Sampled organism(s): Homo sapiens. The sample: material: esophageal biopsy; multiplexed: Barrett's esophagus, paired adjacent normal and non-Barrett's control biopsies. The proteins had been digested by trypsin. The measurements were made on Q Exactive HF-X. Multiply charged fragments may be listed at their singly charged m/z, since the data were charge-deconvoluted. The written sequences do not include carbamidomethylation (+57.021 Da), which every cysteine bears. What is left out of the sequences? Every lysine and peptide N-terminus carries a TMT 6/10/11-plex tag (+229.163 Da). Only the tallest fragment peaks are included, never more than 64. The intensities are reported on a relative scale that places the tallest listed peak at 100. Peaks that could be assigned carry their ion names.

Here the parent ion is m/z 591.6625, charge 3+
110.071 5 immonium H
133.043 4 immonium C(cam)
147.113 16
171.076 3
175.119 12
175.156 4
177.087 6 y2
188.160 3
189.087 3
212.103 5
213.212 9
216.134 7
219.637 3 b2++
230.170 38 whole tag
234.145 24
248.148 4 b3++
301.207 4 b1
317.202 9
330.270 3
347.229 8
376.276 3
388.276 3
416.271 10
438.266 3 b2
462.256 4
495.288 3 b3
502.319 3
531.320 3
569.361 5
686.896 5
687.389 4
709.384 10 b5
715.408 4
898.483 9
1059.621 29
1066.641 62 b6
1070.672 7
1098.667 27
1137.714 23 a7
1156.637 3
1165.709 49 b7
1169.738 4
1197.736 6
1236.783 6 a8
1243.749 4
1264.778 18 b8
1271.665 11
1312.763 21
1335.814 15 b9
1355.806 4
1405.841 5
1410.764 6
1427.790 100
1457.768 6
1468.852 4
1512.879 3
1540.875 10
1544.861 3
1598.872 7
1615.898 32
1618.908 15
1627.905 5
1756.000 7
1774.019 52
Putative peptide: AHGVDKVVACTSA (prob. 99%)
Modified residues: only the fixed ones | Theoretical neutral mass: 1771.9656 Da | Matched intensity: 32% | Bonds covered: 9 of 12 | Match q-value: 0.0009 | From protein: Flavin reductase (NADPH) (BLVRB, P30043) | Protein's organism: Homo sapiens | Termini: one end was not made by the enzyme